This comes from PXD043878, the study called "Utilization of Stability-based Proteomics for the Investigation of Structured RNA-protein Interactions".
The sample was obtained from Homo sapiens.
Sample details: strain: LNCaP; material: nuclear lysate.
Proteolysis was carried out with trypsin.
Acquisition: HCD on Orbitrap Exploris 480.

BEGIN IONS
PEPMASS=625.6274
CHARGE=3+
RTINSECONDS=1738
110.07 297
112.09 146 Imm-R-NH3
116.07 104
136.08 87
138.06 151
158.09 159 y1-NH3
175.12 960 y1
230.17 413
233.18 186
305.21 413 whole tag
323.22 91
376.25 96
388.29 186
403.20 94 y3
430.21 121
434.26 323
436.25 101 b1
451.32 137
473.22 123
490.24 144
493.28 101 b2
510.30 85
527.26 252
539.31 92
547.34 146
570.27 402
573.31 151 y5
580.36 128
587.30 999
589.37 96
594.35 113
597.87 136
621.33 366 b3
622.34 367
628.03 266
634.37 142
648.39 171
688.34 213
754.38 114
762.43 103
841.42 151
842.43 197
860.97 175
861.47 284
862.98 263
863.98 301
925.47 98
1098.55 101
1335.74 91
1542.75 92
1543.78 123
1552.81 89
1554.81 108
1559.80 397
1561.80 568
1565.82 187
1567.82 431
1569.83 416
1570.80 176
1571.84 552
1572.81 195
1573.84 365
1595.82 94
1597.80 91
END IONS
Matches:
1) (+304.21)-MGQM(+15.99)AM(+15.99)GGAMGINNR, 35%
2) (+304.21)-MGQM(+15.99)AMGGAM(+15.99)GINNR, 35%
3) (+304.21)-MGQMAM(+15.99)GGAM(+15.99)GINNR, 20%
Positional isomers that this scan does not fully resolve.